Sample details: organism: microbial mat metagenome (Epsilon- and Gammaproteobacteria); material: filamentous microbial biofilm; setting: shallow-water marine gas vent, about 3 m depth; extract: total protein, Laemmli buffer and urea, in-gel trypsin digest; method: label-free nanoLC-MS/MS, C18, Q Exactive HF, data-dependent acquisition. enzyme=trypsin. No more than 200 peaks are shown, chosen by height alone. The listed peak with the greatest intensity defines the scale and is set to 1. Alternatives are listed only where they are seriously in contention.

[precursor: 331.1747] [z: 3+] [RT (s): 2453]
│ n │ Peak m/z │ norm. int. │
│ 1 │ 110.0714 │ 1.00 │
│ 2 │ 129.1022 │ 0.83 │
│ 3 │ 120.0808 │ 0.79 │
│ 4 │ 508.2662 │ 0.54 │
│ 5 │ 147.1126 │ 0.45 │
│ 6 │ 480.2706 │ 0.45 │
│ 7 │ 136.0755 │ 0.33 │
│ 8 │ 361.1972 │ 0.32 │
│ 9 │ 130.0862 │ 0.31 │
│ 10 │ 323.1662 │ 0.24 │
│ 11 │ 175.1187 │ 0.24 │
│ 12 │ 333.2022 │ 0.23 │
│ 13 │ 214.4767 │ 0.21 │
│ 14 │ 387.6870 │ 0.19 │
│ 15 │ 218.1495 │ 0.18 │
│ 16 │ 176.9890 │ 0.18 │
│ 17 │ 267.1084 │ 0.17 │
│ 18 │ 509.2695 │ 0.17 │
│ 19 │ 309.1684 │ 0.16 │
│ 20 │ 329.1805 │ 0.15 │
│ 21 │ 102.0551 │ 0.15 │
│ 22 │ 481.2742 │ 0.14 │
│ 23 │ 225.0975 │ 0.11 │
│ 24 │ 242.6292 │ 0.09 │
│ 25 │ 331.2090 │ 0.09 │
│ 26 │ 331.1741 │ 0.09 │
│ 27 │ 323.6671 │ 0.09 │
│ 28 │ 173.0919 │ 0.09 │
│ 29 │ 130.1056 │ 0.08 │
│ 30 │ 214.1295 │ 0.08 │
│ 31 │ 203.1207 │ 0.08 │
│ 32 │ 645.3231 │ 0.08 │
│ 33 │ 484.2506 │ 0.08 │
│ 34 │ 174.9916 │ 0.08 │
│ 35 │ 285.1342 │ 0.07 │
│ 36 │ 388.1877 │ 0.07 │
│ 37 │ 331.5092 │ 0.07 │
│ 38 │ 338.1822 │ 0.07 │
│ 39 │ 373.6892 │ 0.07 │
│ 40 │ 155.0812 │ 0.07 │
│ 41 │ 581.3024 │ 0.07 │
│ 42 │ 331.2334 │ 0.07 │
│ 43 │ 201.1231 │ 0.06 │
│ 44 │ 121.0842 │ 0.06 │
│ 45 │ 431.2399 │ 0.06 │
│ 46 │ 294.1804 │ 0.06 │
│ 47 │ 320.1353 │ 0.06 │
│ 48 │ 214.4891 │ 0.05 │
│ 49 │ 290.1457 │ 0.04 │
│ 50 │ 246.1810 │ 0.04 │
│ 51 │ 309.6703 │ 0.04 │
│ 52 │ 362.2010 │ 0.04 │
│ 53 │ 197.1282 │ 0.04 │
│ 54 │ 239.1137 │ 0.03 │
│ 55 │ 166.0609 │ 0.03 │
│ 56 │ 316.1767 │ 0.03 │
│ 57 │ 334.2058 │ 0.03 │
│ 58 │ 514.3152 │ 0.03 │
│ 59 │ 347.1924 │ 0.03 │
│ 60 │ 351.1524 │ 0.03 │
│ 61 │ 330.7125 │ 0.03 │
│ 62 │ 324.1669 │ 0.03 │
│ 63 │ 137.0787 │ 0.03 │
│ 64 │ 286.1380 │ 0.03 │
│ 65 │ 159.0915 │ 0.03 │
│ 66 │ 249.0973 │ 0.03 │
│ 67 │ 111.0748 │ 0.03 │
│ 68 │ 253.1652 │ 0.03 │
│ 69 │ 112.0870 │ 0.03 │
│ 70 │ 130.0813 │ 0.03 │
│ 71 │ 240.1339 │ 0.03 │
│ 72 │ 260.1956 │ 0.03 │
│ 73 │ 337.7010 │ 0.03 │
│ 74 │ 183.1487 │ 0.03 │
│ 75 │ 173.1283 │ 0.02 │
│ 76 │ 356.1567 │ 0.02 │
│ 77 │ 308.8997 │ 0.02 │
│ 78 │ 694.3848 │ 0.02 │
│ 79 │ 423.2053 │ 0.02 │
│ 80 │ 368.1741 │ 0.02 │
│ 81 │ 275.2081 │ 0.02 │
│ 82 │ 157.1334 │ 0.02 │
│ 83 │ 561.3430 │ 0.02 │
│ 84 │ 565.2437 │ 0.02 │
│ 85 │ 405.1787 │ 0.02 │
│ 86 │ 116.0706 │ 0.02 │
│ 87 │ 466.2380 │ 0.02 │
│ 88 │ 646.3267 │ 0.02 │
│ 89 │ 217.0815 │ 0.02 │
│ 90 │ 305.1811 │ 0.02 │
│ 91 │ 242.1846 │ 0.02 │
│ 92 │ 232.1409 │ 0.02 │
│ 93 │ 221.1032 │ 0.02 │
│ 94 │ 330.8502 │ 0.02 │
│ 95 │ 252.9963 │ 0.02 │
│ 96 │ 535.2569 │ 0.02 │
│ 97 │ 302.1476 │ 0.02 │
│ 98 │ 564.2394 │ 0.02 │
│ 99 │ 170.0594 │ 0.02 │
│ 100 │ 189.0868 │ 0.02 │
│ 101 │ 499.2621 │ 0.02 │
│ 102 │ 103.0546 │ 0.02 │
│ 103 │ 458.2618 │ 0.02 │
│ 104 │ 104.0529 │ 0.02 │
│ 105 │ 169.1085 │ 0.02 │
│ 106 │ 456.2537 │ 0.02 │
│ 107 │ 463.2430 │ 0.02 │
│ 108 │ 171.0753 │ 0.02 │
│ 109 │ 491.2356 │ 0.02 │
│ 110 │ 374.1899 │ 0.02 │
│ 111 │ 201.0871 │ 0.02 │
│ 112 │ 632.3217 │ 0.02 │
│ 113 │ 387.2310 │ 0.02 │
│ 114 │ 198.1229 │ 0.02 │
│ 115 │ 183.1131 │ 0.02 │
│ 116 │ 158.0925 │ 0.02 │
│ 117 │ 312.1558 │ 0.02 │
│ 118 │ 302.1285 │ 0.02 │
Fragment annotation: 102.0551 is imm E, 110.0714 is imm H, 111.0748 is imm H M+1, 112.0870 is imm R-NH3, 120.0808 is imm F, 121.0842 is imm F M+1, 129.1022 is y1-H2O, 130.0862 is y1-NH3, 130.1056 is y1-H2O M+1, 147.1126 is y1, 173.0919 is internal EA-CO, 201.0871 is internal EA, 201.1231 is y2-NH3, 214.1295 is b2, 218.1495 is y2, 239.1137 is internal HE-CO, 242.6292 is y4++, 249.0973 is internal HE-H2O, 267.1084 is internal HE, 285.1342 is internal FH, 286.1380 is internal FH M+1, 323.1662 is b5++, 323.6671 is b5++ M+1, 324.1669 is b5++ M+2, 329.1805 is y3-H2O, 331.1741 is p+++, 331.5092 is p+++ M+1, 333.2022 is a3, 334.2058 is a3 M+1, 347.1924 is y3, 361.1972 is b3, 362.2010 is b3 M+1, 387.6870 is b6++, 388.1877 is b6++ M+1, 423.2053 is b7++, 466.2380 is y4-H2O, 480.2706 is a4, 481.2742 is a4 M+1, 484.2506 is y4, 491.2356 is b4-NH3, 508.2662 is b4, 509.2695 is b4 M+1, 645.3231 is b5, 646.3267 is b5 M+1
Call: RGFFHEAK 0.99
Modifications: none | Chemical formula: C46H66N14O11 | Monoisotopic mass: 990.5035 Da | Error: -1.3 ppm | Intensity explained: 69% | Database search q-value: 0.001 | Observed mass: 990.502 Da